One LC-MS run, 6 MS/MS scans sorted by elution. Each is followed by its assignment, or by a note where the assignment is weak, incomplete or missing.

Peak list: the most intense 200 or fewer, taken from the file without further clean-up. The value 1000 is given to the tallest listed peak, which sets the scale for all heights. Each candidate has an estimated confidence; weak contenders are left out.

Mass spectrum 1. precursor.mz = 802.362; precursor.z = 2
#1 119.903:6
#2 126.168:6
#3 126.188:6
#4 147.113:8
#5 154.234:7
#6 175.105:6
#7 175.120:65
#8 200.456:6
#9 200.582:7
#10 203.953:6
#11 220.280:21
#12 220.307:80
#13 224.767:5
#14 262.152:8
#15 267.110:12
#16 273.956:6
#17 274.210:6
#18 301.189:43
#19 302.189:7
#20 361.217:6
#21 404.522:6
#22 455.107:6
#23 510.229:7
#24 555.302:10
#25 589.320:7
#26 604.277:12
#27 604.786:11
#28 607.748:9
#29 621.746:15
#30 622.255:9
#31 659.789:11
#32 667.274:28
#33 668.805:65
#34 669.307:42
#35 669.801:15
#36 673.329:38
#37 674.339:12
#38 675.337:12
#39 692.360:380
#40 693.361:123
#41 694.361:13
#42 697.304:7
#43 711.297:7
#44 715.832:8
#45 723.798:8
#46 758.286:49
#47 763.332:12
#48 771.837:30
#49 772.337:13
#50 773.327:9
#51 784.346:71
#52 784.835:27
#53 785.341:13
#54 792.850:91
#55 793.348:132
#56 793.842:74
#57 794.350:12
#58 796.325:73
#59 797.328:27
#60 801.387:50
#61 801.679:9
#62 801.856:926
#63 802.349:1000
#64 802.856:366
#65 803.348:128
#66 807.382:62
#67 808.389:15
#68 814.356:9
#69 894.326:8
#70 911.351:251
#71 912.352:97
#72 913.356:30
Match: HEEREDDHGHVSR picked at isotope +1
Reliability: 0.90
Lower-ranked matches: none in contention
Molecular formula: C63H95N25O25
Share of listed intensity explained: 52%
Backbone bonds with an ion: 8 of 12
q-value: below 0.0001
Protein match: Heat shock protein 67B3 (Hsp67Bc, P22979)
Protein positions: 110-122
Annotation:
801.856 → parent++
692.360 → y6
911.351 → b7
793.348 → parent-NH3++
693.361 → y6 13C
912.352 → b7 13C
792.850 → parent-H2O++
796.325 → b6
175.120 → y1
668.805 → y11++
807.382 → y7
669.307 → y11++ 13C
913.356 → b7 13C2
797.328 → b6 13C
621.746 → b10++
808.389 → y7 13C
694.361 → y6 13C2
267.110 → b2
604.277 → y10++
675.337 → y6-NH3
555.302 → y5
894.326 → b7-NH3
262.152 → y2
361.217 → y3

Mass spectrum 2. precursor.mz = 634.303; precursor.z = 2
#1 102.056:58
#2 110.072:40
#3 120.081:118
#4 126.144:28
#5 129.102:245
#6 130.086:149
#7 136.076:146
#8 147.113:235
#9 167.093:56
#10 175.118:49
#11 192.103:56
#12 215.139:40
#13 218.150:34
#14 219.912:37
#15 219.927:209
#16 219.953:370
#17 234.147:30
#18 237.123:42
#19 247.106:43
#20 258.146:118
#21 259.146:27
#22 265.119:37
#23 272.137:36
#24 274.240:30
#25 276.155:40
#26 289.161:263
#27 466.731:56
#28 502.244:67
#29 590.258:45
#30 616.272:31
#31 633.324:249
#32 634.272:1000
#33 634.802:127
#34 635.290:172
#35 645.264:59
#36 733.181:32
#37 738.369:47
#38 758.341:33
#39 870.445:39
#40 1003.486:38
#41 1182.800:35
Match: YTAH(cam)DISFEK
Reliability: 0.75
Lower-ranked matches: none in contention
Annotation:
129.102 → y1-H2O
147.113 → y1
130.086 → y1-NH3
136.076 → imm Y
120.081 → imm F
258.146 → y2-H2O
502.244 → y8++
645.264 → b5
102.056 → imm E
466.731 → y7++
738.369 → y6
247.106 → b2-H2O
237.123 → a2
110.072 → imm H
276.155 → y2
1003.486 → y8
265.119 → b2
758.341 → b6

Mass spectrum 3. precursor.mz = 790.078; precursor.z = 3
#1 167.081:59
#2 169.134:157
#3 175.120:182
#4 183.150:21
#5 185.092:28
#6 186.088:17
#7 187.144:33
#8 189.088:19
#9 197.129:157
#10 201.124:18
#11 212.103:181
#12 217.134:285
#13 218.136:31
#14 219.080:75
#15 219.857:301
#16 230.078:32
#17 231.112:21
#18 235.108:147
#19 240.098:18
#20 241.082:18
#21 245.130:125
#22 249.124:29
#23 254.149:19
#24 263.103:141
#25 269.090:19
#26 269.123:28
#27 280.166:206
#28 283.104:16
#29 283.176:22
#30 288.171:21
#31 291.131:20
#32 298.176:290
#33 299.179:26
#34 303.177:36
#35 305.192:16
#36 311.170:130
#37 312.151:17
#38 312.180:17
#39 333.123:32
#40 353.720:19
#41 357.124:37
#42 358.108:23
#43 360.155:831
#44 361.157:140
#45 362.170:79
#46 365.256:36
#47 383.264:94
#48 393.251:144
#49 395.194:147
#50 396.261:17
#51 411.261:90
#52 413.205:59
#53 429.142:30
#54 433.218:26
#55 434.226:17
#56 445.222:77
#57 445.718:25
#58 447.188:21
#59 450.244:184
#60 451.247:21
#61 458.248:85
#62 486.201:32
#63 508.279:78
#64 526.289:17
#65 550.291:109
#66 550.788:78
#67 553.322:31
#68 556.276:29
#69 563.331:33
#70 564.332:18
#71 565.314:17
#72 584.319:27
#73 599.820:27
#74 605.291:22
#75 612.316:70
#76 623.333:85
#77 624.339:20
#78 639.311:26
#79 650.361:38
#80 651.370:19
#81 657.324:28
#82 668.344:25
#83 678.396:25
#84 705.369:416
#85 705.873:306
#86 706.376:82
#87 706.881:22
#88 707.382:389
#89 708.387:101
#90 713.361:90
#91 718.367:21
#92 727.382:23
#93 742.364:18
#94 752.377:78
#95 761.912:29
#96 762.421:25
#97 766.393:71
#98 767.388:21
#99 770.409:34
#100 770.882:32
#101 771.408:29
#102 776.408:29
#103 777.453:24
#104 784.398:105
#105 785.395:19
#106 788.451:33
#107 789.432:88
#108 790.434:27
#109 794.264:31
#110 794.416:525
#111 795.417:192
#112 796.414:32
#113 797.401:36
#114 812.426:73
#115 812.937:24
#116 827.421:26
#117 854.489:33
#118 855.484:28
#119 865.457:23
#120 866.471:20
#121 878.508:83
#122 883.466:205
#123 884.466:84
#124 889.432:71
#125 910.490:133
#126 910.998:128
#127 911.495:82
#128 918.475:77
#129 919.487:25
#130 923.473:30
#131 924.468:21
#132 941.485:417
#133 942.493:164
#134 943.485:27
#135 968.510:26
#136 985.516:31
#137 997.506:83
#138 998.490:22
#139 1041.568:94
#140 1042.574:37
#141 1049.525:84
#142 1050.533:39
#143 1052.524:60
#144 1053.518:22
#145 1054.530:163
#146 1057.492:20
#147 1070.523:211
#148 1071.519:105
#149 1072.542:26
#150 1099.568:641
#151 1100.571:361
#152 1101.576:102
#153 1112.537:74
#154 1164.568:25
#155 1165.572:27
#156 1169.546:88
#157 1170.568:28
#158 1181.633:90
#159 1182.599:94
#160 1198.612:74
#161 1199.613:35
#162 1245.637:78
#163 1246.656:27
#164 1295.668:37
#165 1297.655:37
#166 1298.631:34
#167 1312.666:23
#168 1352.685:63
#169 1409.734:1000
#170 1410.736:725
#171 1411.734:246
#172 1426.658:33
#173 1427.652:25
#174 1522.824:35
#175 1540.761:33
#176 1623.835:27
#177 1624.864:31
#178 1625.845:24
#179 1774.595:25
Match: TSPFDPVTIPNVPLHEYVWR picked at isotope +1
Reliability: 0.99
Lower-ranked matches: none in contention
Molecular formula: C112H163N27O30
Share of listed intensity explained: 45%
Backbone bonds with an ion: 12 of 19
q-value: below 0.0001
Protein match: Luciferin 4-monooxygenase (pdgy, Q9VXZ8)
Protein positions: 64-83
Annotation:
1409.734 → y11
360.155 → int. PFD
1410.736 → y11 13C
1099.568 → y8
705.369 → y11++
1100.571 → y8 13C
705.873 → y11++ 13C
298.176 → int. PVT
1411.734 → y11 13C2
280.166 → int. PVT-H2O
175.120 → y1
361.157 → int. PFD 13C
910.490 → y15++
311.170 → int. PNV
910.998 → y15++ 13C
550.291 → y8++
1101.576 → y8 13C2
1181.633 → y9-NH3
411.261 → int. PVTI
623.333 → y4
706.376 → y11++ 13C2
911.495 → y15++ 13C2
752.377 → y5
550.788 → y8++ 13C
445.222 → y6++
812.426 → y13++
889.432 → y6
413.205 → int. DPVT
1295.668 → y10-NH3
1522.824 → y12
556.276 → int. PFDPV
761.912 → y12++
657.324 → int. PFDPVT
1623.835 → y13
599.820 → y9++
299.179 → int. PVT 13C
1312.666 → y10
706.881 → y11++ 13C3
447.188 → int. SPFD
624.339 → y4 13C
189.088 → b2

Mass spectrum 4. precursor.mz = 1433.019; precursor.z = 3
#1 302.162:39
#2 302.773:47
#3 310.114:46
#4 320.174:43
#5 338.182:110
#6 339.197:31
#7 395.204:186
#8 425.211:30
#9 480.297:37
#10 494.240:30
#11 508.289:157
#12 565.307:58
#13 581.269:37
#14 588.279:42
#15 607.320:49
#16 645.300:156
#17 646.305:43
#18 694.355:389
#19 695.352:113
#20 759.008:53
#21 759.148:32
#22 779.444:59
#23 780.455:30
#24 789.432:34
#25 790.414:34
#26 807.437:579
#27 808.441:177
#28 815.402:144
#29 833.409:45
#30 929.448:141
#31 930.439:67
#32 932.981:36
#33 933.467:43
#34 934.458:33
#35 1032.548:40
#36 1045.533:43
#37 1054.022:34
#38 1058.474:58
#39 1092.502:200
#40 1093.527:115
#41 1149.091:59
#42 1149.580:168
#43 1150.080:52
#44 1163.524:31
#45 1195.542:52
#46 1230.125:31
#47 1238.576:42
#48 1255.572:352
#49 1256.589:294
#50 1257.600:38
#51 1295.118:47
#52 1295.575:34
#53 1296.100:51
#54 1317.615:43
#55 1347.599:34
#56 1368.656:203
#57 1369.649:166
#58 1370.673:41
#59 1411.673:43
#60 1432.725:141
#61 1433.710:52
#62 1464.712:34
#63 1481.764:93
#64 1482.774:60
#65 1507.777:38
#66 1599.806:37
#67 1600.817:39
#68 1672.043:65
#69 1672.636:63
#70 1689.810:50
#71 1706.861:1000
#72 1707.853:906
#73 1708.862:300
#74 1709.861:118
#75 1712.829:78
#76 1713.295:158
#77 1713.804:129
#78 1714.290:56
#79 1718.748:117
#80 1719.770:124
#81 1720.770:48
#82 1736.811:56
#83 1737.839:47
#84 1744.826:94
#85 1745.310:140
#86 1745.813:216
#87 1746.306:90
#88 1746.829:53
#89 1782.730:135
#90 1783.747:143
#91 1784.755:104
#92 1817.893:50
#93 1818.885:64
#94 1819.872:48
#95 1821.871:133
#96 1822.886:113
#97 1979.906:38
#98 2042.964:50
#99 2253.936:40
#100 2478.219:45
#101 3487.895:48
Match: LSHGLGEIPQFSWFHQIEM(ox)GYDPQLIYYNGIGYSYR picked at isotope +2
Reliability: 0.98
Lower-ranked matches: none in contention
Molecular formula: C201H280N48O56S
Share of listed intensity explained: 59%
Backbone bonds with an ion: 20 of 35
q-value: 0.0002
Protein match: Larval serum protein 1 alpha chain (Lsp1alpha, P11995)
Protein positions: 370-405
Annotation:
1706.861 → y14
1707.853 → y14 13C
807.437 → b8
694.355 → b7
1255.572 → y10
1708.862 → y14 13C2
1368.656 → y11
1092.502 → y9
395.204 → b4
808.441 → b8 13C
1369.649 → y11 13C
508.289 → b5
645.300 → y5
815.402 → y7
929.448 → y8
1821.871 → y15
1709.861 → y14 13C3
1822.886 → y15 13C
338.182 → b3
1744.826 → y28++
1481.764 → y12
1482.774 → y12 13C
779.444 → a8
565.307 → b6
1689.810 → y14-NH3
1295.118 → b22++
320.174 → b3-H2O
646.305 → y5 13C
588.279 → y4
1032.548 → b10
1600.817 → b14 13C
1599.806 → b14
480.297 → a5
1464.712 → y12-NH3
1054.022 → b18++
789.432 → b8-H2O
425.211 → y3

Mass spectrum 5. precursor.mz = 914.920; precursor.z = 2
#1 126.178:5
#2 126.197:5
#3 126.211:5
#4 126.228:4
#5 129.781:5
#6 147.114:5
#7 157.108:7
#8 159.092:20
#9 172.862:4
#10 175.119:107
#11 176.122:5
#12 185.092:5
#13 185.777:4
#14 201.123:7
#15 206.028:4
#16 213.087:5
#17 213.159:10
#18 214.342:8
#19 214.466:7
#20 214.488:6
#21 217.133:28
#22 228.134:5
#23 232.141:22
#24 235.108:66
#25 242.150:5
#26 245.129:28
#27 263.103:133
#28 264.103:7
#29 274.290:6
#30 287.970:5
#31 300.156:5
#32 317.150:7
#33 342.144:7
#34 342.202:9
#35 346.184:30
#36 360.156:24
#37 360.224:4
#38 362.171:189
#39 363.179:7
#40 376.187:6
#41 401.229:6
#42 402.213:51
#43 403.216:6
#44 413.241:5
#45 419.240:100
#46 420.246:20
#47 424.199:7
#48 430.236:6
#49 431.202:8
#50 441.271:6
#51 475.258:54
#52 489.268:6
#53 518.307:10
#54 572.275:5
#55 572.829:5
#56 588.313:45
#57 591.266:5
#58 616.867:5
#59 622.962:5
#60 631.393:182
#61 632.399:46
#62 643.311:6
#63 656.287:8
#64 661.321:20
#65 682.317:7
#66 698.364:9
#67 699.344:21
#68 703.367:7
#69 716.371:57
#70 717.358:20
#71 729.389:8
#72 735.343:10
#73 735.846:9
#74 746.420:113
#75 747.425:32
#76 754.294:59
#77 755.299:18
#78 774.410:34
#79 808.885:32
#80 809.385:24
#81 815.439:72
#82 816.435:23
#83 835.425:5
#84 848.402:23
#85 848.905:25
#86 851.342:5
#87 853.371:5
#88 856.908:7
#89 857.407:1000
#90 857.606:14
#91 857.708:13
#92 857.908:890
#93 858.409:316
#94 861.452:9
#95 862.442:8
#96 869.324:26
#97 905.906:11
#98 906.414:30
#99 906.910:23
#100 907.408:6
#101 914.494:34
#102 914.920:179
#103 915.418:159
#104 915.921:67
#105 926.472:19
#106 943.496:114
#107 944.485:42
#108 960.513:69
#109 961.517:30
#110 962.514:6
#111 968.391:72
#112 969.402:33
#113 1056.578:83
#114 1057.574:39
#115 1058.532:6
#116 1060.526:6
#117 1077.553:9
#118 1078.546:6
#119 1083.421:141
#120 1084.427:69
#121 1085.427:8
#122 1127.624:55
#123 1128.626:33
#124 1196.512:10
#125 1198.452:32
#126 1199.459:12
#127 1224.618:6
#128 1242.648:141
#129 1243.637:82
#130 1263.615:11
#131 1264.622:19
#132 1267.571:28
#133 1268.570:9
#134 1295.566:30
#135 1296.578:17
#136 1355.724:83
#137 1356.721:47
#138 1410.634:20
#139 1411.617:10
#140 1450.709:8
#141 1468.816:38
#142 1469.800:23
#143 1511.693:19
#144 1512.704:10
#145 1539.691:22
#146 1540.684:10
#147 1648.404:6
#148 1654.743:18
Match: DPFWWDVDDLVPFR, carrying a sodium ion in place of a proton (+21.982 Da) at an undetermined site
Reliability: 0.90
Lower-ranked matches: none in contention
Protein match: Mf5 protein (Mf, Q9VFC7)
Protein positions: 310-323
Annotation:
857.407 → y13++
857.908 → y13++ 13C
858.409 → y13++ 13C2
631.393 → y5
914.920 → parent++
915.418 → parent++ 13C
1083.421 → b8
943.496 → y8-NH3
746.420 → y6
175.119 → y1
419.240 → y3
968.391 → b7
960.513 → y8
1084.427 → b8 13C
915.921 → parent++ 13C2
754.294 → int. PFWWD(na)
402.213 → y3-NH3
632.399 → y5 13C
969.402 → b7 13C
747.425 → y6 13C
808.885 → y12++
1198.452 → b9
906.414 → parent-NH3++
961.517 → y8 13C
245.129 → int. PF
217.133 → int. PF-CO
869.324 → b6
848.905 → y13-H2O++ 13C
809.385 → y12++ 13C
360.156 → b3
848.402 → y13-H2O++
906.910 → parent-NH3++ 13C
159.092 → imm W
420.246 → y3 13C
755.299 → int. PFWWD(na) 13C
1199.459 → b9 13C
905.906 → parent-H2O++
518.307 → y4
735.343 → y11++
213.159 → int. LV
861.452 → y7
735.846 → y11++ 13C
1085.427 → b8 13C2
729.389 → y6-NH3
157.108 → y1-H2O
342.144 → b3-H2O
962.514 → y8 13C2
401.229 → y3-H2O
403.216 → y3-NH3 13C
907.408 → parent-NH3++ 13C2
853.371 → int. PFWWD(na)V
185.092 → a2
213.087 → b2
176.122 → y1 13C

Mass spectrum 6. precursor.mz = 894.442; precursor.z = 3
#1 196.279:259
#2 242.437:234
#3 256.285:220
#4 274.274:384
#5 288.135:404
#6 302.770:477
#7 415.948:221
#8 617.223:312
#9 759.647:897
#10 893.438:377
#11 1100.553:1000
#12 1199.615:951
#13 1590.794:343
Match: LSSDSVC(cam)DLIYEVVTGSTEHLLDK picked at isotope +1
Reliability: 0.60
Lower-ranked matches: none in contention
Annotation:
1100.553 → y10
1199.615 → y11
1590.794 → y14

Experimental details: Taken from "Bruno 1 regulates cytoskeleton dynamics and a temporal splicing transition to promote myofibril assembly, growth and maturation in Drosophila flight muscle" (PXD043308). The origin of the sample is Drosophila melanogaster. Experimental condition: material: flight muscle. The peptides come from proteins digested with trypsin. Peptides were fragmented with HCD and the spectra were recorded on Q Exactive HF.